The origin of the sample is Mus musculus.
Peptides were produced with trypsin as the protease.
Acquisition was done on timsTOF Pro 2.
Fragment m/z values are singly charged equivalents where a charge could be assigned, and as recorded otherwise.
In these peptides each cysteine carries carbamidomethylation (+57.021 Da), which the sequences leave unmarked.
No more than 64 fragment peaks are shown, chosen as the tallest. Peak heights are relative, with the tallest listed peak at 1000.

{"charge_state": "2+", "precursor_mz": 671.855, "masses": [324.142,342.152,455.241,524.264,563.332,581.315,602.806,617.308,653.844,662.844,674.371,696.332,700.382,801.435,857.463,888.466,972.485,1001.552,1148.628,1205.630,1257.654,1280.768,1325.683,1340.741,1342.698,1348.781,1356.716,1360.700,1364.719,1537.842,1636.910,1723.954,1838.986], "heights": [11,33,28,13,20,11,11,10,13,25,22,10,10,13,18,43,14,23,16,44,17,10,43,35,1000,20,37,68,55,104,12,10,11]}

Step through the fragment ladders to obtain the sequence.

The precursor m/z of 671.855 at charge 2+ translates to a neutral mass of 1341.695 Da.

From the C-terminus, the y series, with water plus one proton (19.018) as its origin:
y ion 563.332: +544.314 = a stretch of undetermined residues
y ion 700.382: +137.050 = H
y ion 801.435: +101.053 = T
y ion 888.466: +87.031 = S
y ion 1001.552: +113.086 = L/I
y ion 1148.628: +147.076 = F
y ion 1205.630: +57.002 = G
What is left from the last y ion to MH+: 137.07 = H

Reading from the N-terminal end, the b series starts at a proton (1.007):
b ion 342.152: +341.145 = a stretch of undetermined residues
b ion 455.241: +113.089 = L/I

What the steps support is HGFLSTH<gap 544.314>; they leave the rest open. Any L could be I.

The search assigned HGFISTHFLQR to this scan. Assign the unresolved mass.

544.314 Da is FLQR, whose residues add up to 544.312.
Its calculated mass is 1341.694 Da, and the precursor gives 1341.695.

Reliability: very strong
Fragment annotation: {"b3-H2O": 324.14, "b3": 342.15, "b4": 455.24, "b5-H2O": 524.26, "y4": 563.33, "precursor-H2O 2+": 662.84, "y5": 700.38, "y6": 801.44, "y7": 888.47, "y8": 1001.55, "y9": 1148.63, "y10": 1205.63, "precursor": 1342.70}